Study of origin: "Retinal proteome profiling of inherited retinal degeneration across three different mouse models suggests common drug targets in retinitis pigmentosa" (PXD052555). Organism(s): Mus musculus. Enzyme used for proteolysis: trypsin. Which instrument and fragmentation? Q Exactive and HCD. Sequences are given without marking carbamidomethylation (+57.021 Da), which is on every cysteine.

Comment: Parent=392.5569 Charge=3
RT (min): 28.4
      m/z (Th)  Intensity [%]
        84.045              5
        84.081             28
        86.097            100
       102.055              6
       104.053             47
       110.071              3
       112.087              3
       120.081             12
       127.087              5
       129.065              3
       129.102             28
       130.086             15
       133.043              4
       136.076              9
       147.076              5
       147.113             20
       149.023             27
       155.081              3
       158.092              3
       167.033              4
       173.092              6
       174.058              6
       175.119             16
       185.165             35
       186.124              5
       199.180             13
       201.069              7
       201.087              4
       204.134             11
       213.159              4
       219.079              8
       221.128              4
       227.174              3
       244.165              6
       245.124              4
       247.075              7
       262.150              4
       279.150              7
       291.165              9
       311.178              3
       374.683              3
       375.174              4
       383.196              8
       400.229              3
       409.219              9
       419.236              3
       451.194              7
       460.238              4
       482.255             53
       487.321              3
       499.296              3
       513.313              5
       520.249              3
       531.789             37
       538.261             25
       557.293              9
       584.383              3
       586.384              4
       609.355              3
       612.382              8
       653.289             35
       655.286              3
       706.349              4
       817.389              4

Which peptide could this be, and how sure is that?
LVTRAAICSGK
Match probability: 99%

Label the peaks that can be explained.
84.08,imm K-NH3
86.10,imm L/I
112.09,imm R-NH3
129.10,y(1)-H2O
130.09,y(1)-NH3
133.04,imm C(cam)
147.11,y(1)
185.17,a(2)
186.12,y(2)-H2O
204.13,y(2)
213.16,b(2)
291.17,y(3)
400.23,int TRAA
451.19,y(4)
482.26,y(9)²⁺
531.79,y(10)²⁺
584.38,a(6)
612.38,b(6)
706.35,y(7)

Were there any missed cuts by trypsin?
1 in total, after R4.